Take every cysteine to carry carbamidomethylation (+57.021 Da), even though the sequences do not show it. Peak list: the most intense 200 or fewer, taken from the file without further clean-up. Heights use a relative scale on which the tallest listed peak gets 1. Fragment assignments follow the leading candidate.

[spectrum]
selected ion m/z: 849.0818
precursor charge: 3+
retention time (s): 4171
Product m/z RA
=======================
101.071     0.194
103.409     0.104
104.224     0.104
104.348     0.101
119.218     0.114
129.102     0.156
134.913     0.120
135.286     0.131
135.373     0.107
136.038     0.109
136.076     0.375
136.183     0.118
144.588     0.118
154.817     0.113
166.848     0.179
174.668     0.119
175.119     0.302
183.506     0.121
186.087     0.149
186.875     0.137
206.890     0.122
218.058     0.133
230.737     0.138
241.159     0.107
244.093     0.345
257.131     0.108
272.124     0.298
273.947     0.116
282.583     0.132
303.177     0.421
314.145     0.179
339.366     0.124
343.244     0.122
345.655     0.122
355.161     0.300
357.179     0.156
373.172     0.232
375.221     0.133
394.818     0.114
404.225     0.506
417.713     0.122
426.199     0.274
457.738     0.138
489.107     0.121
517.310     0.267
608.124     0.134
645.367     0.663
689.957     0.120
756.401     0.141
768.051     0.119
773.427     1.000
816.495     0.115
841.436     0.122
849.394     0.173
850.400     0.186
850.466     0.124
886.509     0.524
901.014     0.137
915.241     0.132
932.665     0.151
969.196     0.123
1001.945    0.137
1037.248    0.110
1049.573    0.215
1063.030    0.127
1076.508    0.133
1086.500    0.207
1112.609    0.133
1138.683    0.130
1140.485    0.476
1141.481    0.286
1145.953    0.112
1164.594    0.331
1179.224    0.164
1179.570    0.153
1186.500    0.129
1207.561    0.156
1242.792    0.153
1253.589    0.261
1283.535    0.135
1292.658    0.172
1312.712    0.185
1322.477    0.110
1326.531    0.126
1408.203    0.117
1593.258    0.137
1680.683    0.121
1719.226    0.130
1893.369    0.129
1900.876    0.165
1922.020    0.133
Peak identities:
- 175.119: y1 +R
- 303.177: y3 +GA
- 404.225: y4 +T
- 517.310: y5 +L
- 645.367: y6 +Q
- 773.427: y7 +Q
- 886.509: y8 +L
- 1049.573: y9 +Y
- 1164.594: y10 +D
- 1292.658: y11 +Q
- 272.124: b2 +[Carbamyl]-DI
- 373.172: b3 +T
- 1140.485: b10
- 1900.876: b16
- 756.401: y7-NH3
- 355.161: b3-H2O
- 426.199: b4-H2O
- 244.093: internal NE
- 357.179: internal NEI
- 101.071: imm Q
- 136.076: imm Y
- 1141.481: b10 13C
Ranking:
- [Carbamyl]-DITATNHTNEIQDYLQQLTGAR: 99%
PTMs: carbamylation on the N-terminus
Calculated mass: 2544.2205 Da
Explained intensity: 45%
Bonds covered: 13 of 21
From protein: Glutaredoxin-1 (GLRX, P35754)
Residues: 47-68
Taxon: Homo sapiens
Measured neutral mass: 2544.224 Da

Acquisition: The specimen is from Homo sapiens. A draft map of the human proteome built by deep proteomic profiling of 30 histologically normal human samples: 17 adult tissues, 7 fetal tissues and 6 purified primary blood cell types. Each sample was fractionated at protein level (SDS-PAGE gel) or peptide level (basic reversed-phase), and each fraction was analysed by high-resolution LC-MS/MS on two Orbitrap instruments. Conditions of this sample: clinical group: histologically normal; time: adult; material: monocytes; extract: basic reversed-phase peptide fractionation; method: basic reversed-phase fractionation, LTQ Orbitrap Velos; fraction: 17. Fragmented by HCD.